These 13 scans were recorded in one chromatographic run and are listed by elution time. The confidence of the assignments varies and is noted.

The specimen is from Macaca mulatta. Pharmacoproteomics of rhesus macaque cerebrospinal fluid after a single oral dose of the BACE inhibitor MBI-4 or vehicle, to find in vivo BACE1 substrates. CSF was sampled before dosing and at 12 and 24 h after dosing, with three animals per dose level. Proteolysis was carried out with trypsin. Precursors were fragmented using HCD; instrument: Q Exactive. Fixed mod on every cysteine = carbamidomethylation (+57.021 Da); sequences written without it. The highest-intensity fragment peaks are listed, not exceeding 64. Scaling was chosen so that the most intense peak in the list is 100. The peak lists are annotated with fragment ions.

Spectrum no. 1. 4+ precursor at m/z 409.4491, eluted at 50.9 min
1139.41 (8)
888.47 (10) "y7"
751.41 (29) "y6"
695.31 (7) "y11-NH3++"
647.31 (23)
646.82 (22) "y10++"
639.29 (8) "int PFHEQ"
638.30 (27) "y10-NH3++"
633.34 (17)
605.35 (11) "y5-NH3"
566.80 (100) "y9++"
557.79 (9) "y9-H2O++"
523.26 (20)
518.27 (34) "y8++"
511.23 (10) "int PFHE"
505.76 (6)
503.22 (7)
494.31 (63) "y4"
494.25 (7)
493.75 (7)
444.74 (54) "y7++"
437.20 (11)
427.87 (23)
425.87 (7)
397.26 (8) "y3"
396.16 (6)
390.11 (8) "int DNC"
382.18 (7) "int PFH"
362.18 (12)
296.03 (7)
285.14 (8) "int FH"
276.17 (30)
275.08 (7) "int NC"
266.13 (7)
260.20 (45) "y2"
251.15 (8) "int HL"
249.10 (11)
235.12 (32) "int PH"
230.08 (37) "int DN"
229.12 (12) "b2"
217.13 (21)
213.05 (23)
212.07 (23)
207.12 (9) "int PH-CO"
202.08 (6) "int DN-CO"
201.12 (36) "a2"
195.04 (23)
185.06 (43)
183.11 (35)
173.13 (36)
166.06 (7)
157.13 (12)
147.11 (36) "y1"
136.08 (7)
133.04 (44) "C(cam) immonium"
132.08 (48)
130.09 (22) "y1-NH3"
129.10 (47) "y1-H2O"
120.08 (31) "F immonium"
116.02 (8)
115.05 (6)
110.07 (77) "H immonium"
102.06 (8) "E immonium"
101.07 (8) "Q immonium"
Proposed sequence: LDNCPFHEQPHLK (99%)
Calculated mass: 1633.7671 Da
Precursor error: +0.1 ppm
Cleavages seen: 10 of 12
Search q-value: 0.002

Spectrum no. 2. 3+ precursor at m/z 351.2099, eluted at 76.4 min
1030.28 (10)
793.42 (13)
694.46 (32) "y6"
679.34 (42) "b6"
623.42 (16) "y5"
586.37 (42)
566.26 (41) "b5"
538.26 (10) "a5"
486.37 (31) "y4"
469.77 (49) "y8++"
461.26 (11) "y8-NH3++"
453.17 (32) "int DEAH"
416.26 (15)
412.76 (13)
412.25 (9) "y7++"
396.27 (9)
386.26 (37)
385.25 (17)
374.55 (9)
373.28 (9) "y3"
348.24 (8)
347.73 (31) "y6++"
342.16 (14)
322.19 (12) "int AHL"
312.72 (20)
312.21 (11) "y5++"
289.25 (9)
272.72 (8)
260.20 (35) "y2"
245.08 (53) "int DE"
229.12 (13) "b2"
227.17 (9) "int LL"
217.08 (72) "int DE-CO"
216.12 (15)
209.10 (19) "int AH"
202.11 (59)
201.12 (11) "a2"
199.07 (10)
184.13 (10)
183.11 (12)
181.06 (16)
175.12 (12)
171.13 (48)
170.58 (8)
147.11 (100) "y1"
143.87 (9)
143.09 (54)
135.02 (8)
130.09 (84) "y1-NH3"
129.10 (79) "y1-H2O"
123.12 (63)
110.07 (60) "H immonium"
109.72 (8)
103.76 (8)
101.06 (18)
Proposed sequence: IDEAHLLLK (99%)
Calculated mass: 1050.6073 Da
Precursor error: +0.5 ppm
Cleavages seen: 8 of 8
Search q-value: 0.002

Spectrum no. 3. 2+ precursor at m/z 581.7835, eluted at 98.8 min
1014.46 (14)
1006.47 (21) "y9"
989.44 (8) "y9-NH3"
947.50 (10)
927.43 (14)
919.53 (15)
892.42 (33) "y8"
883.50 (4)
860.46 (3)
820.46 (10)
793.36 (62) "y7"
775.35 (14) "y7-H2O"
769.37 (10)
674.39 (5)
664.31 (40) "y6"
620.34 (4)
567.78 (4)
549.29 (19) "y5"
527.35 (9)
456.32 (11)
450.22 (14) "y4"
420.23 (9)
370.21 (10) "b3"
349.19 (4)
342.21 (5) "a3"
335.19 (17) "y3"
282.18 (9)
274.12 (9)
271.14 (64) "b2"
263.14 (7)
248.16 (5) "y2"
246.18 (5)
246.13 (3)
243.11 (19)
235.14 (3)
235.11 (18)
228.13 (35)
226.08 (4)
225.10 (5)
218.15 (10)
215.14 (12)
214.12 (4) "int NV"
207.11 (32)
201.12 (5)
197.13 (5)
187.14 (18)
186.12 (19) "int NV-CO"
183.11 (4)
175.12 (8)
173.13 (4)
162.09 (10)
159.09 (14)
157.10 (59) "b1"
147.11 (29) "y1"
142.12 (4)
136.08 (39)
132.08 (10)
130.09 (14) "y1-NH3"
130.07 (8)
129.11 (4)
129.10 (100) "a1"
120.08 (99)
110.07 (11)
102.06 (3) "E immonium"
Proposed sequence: [Carbamyl]-LNVEDVDSTK (90%)
Calculated mass: 1161.5513 Da
Precursor error: +0.9 ppm
Cleavages seen: 9 of 9
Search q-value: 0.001

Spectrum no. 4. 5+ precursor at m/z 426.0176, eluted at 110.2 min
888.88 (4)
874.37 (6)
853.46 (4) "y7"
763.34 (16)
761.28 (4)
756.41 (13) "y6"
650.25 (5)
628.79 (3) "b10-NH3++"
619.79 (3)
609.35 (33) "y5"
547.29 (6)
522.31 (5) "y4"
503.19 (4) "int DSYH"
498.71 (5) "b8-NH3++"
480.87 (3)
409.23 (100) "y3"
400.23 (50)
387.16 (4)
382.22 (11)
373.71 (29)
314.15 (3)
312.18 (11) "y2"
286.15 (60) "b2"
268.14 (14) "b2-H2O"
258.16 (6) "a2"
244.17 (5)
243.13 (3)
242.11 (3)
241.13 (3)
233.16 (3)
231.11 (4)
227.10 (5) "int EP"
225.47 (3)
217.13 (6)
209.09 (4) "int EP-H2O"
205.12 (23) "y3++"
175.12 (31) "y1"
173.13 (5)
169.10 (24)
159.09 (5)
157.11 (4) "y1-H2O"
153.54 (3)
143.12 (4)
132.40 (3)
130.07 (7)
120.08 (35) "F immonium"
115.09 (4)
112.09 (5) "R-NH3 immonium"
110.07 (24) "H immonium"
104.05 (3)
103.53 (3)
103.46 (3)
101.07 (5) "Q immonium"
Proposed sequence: REPQDSYHFLPFSLPHR (99%)
Calculated mass: 2125.0494 Da
Precursor error: +1.1 ppm
Cleavages seen: 8 of 16
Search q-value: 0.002

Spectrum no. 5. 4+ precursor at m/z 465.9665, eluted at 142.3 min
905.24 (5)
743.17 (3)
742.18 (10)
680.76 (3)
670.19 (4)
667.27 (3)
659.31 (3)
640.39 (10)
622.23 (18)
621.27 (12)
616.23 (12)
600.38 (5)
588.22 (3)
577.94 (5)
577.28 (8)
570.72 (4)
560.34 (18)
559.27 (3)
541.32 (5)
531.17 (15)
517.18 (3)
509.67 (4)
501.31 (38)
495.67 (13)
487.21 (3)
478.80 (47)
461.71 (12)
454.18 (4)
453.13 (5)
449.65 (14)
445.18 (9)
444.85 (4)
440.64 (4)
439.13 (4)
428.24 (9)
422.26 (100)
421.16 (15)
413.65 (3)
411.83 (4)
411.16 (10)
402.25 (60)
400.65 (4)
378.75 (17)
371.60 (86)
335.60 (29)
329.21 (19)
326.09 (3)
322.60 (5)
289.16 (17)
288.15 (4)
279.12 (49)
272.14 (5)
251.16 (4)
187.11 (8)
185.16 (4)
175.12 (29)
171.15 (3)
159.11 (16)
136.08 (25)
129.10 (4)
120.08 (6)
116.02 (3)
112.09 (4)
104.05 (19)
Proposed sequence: no reliable match

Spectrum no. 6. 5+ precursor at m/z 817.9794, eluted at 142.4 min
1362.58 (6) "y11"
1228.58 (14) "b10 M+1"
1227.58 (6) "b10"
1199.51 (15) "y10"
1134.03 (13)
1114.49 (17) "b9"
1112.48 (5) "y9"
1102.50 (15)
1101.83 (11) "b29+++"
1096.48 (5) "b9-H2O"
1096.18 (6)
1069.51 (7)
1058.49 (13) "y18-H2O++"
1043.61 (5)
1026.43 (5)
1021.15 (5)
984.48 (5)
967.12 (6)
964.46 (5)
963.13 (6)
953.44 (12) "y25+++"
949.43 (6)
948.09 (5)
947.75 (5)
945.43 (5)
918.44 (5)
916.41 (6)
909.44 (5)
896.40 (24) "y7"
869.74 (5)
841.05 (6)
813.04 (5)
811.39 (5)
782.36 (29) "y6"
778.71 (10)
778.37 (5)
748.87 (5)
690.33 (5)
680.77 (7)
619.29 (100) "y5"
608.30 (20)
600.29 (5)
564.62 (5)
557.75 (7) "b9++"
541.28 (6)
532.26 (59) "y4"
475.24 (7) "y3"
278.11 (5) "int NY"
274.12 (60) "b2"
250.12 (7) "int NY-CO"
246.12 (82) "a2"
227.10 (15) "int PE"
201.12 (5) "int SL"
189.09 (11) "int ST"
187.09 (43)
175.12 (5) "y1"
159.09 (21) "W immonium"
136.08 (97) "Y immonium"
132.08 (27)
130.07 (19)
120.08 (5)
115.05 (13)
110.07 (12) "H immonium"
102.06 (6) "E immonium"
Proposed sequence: SWSLLHTECLPEICAGPHLPHSTVYSSENYSGWNR with an M+1 precursor (90%)
Calculated mass: 4083.8632 Da
Cleavages seen: 12 of 34
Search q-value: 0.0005

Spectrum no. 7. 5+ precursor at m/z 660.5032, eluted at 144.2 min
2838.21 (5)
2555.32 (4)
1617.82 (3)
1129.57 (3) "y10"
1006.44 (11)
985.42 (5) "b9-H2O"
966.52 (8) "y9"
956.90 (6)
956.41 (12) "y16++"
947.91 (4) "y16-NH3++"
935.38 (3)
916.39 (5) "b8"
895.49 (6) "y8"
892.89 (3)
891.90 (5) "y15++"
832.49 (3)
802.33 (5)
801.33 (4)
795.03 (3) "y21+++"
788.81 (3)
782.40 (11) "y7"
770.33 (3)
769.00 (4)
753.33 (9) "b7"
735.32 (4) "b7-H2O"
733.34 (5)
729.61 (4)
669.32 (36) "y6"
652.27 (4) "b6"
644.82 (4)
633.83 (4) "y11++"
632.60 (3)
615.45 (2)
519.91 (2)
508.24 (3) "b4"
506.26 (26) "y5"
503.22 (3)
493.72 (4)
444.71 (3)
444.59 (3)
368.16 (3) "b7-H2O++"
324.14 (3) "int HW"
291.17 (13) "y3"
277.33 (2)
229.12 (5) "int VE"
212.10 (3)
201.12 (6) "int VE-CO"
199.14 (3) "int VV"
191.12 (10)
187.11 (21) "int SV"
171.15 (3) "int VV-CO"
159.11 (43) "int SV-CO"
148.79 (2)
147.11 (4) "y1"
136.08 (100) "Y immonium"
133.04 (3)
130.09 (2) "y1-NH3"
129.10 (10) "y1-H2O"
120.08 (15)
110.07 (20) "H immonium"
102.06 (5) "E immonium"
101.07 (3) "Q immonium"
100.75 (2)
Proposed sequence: SPHWGSTYSVSVVETDYDHYALLYSQGSK and a sodium ion in place of a proton (+21.982 Da), position not fixed by the fragments (90%)

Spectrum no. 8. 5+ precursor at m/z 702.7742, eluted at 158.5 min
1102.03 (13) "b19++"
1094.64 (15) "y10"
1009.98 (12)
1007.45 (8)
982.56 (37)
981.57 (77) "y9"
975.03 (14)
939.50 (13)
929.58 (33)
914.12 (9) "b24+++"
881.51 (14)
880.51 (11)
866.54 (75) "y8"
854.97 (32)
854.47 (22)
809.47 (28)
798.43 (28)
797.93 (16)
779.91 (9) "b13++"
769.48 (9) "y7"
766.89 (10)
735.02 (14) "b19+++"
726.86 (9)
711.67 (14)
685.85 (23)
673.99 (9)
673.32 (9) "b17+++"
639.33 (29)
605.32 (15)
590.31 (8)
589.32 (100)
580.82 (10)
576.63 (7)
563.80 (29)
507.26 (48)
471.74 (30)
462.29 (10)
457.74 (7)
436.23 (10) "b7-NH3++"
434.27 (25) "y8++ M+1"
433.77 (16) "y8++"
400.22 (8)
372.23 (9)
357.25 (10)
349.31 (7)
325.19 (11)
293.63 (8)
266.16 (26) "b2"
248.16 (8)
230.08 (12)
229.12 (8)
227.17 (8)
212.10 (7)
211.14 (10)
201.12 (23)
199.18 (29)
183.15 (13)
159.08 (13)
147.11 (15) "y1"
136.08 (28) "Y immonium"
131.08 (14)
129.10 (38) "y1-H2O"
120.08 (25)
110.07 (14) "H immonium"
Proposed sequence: HKPWLEPTYHGIVTENDNAVLLDPPLIALDK with an M+1 precursor (75%); alternatively HKPWLEPTYHGIVTEN[Deamidated]DNAVLLDPPLIALDK (10%); alternatively anything else (15%)
The 1 Da shift has two readings: isotope or deamidation.

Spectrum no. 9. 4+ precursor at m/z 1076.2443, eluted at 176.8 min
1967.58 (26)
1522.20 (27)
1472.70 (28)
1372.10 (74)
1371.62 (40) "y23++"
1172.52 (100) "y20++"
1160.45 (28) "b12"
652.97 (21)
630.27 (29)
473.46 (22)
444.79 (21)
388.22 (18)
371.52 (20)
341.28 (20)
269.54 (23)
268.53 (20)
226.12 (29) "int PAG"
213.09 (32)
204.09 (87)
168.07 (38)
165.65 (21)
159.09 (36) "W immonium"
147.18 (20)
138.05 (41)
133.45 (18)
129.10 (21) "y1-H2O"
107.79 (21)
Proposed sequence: AMCGGELSEPAGVVLSPDWPQSYSPGQDCVWGLHVQEEK with an M+2 precursor (60%); alternatively anything else (40%)

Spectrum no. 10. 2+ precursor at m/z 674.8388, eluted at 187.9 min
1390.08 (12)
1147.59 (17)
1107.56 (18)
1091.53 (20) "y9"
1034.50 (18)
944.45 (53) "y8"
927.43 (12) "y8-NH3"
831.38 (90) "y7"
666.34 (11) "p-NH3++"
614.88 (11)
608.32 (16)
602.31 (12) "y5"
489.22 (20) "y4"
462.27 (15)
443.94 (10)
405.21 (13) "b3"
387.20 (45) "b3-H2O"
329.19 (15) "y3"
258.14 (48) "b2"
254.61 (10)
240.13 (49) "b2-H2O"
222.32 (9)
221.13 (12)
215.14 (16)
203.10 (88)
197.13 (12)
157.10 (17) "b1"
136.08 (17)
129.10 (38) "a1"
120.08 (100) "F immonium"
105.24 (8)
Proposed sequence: [Carbamyl]-LTFINDLCGPR (90%)
Calculated mass: 1347.6605 Da
Precursor error: +1.9 ppm
Cleavages seen: 7 of 10
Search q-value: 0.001

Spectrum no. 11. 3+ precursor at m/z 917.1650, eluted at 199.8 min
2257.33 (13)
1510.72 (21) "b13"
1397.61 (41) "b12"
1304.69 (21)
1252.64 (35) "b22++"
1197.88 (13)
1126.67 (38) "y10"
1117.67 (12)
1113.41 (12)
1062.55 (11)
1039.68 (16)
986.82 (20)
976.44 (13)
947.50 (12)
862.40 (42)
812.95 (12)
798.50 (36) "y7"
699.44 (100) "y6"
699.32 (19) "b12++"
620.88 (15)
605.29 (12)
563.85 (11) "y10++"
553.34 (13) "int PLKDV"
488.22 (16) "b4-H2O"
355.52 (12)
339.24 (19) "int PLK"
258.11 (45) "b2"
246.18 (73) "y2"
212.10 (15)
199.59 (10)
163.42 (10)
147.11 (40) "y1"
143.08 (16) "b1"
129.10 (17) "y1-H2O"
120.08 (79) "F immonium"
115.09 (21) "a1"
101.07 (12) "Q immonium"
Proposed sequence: [Carbamyl]-VDFTLSSDRDFALLSLQVPLKDVK (30%); alternatively anything else (70%)

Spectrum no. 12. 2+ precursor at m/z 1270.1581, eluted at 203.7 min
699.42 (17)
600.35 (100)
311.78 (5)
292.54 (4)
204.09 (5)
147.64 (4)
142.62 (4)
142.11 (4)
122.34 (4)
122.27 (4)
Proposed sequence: none found

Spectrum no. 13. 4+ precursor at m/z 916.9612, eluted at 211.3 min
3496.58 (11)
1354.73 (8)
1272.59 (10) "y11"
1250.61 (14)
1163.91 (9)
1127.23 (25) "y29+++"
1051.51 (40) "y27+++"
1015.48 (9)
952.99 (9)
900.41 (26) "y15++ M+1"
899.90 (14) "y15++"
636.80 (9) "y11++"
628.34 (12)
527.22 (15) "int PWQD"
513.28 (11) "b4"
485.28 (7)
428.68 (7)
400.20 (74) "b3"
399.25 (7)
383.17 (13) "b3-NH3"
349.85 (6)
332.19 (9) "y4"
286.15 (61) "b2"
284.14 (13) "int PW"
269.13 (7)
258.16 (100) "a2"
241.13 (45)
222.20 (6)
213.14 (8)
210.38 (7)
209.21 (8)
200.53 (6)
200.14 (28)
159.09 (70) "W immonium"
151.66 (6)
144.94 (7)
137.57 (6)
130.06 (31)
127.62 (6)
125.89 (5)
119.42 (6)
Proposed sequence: WVNLPEESLLRPAYVVPWQDPWEPFYVAGGK plus a sodium ion in place of a proton (+21.982 Da), site not determined (40%); alternatively anything else (60%)